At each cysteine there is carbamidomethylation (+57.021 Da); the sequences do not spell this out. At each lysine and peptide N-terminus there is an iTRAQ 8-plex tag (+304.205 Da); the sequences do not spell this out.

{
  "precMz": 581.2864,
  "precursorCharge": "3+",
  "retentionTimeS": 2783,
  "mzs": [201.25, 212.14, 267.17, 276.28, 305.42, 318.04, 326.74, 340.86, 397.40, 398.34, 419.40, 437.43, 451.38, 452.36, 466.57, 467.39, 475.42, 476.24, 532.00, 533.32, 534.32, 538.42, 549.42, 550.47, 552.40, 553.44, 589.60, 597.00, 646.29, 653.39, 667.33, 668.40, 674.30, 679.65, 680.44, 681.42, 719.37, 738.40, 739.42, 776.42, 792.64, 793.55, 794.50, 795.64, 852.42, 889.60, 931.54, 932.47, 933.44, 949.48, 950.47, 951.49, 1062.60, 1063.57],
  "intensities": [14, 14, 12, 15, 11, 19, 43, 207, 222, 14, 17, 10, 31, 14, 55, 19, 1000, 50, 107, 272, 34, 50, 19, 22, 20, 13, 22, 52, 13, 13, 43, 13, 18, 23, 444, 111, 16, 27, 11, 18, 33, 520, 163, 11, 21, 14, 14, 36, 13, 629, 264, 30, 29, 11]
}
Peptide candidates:
1) NNFLPNADM[+15.9949]ETR 99%
Molecular formula: C66[13C]7H116N21[15N]O25S; Monoisotopic mass: 1740.8408 Da; Measured neutral mass: 1740.837 Da; Order taken from the database: N1-N2, D8-R12
Ion assignments: 667.33: y5; 738.40: y6; 852.42: y7; 949.48: y8; 475.42: y8 2+; 1062.60: y9; 532.00: y9 2+; 533.32: b2; 680.44: b3; 340.86: b3 2+; 793.55: b4; 397.40: b4 2+; 538.42: b7 2+; 932.47: y8-NH3; 668.40: y5 isotope; 681.42: b3 isotope; 739.42: y6 isotope; 794.50: b4 isotope; 933.44: y8-NH3 isotope; 950.47: y8 isotope; 1063.57: y9 isotope

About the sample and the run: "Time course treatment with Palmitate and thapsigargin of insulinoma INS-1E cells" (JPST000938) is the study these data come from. The biological source of the sample is Rattus rattus. Sample conditions: material: INS-1E insulinoma cells; strain: INS-1E. Digestion of the proteins employed trypsin. Note that the data were acquired on LTQ Orbitrap Velos with CID fragmentation. Fragment masses are of low resolution, good to about 0.5 m/z.